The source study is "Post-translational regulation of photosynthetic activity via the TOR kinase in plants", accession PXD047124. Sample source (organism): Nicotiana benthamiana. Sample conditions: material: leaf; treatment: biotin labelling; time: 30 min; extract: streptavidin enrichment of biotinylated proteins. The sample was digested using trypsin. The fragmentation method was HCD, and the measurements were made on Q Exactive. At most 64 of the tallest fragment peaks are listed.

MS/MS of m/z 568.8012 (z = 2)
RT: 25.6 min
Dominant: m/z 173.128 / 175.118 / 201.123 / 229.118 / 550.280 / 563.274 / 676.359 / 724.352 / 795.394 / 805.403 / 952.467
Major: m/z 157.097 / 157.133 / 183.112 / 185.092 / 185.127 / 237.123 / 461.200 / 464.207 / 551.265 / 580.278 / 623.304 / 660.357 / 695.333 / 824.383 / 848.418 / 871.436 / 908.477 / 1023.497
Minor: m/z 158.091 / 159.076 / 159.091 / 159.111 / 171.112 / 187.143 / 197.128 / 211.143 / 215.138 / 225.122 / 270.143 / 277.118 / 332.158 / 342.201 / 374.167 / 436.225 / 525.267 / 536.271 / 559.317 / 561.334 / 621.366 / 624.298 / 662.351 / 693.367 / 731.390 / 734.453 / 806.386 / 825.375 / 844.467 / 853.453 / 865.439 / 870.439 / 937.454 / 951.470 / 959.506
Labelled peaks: y4 = 536.271 | y5 = 623.304 | y6 = 724.352 | y7 = 795.394 | y8 = 908.477 | y9 = 1023.497 | b2 = 229.118 | b3 = 342.201 | y6-CH4SO = 660.357 | y7-CH4SO = 731.390 | y9-CH4SO = 959.506 | a2 = 201.123
Best candidate: LDLATSLM[Oxidation]EK
Probability correct: 90%
Other candidates: none
Chemical formula: C48H85N11O18S | Precursor error: +7.4 ppm | Explained intensity: 27% | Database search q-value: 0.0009
Another precursor seems to contribute: SPFEIVSSDR, charge 2, m/z 568.78; its peaks: y1 = 175.118 | b2 = 185.092 | b3 = 332.158 | b4 = 461.200 | y4 = 464.207 | y5 = 563.274 | y6 = 676.359 | y7 = 805.403 | y8 = 952.467